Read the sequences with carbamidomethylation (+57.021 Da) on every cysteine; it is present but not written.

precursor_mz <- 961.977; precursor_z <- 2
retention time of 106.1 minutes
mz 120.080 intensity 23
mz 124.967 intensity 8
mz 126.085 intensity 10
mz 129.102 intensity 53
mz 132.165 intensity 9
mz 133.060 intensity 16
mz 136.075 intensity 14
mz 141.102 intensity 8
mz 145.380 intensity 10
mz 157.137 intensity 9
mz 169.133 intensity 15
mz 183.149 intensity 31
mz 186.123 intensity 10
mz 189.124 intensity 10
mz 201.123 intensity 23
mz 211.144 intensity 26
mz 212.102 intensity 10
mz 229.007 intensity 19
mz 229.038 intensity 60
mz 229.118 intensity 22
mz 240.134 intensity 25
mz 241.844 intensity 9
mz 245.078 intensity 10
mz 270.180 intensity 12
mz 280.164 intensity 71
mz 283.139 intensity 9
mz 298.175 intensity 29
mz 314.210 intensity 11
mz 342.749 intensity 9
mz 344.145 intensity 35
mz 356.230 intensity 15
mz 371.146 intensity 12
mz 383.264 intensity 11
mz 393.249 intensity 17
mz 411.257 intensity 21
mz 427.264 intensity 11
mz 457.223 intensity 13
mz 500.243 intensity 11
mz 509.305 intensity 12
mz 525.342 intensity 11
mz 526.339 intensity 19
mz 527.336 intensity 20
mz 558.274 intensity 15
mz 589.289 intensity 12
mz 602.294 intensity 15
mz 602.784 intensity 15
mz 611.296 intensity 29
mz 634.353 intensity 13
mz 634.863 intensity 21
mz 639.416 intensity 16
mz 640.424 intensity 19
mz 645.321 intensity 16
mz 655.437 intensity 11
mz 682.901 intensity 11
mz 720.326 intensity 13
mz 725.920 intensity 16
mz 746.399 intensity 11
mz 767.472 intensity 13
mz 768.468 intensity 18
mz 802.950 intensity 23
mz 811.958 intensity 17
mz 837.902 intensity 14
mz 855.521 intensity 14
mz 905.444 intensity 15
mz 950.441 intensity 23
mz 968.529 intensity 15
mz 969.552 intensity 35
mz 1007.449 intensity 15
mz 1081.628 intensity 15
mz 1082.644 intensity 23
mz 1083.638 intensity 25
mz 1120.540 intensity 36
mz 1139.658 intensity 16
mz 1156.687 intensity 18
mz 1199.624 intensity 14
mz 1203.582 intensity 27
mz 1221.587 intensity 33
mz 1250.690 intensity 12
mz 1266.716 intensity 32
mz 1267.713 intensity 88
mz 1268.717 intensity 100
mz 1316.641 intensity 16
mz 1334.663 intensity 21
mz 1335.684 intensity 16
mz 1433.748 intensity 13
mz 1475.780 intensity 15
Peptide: KMTDIMTEGITIVEDIN
How sure: fairly high
Elemental formula: C81H139N19O30S2
Share of listed intensity explained: 19%
Bond coverage: 7 of 16
Taxon: Homo sapiens
Ion assignments: 133.06 y1, 229.12 y2-NH3, 344.15 y3-NH3, 589.29 y5, 602.29 b11-H2O²⁺, 602.78 b11-NH3²⁺, 611.30 b11²⁺, 950.44 b8, 1007.45 b9, 1120.54 b10, 1203.58 b11-H2O, 1221.59 b11, 1316.64 b12-H2O, 1334.66 b12, 1433.75 b13

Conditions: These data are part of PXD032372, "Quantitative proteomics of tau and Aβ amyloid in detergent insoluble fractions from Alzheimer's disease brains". Sample from Homo sapiens. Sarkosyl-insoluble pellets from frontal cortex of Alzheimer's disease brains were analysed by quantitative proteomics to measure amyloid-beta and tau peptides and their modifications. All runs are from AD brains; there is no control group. Sample conditions: material: frontal cortex; clinical group: Alzheimer's disease. The digest was prepared with Lys-N. Fragmentation by HCD; spectra measured on Orbitrap Eclipse.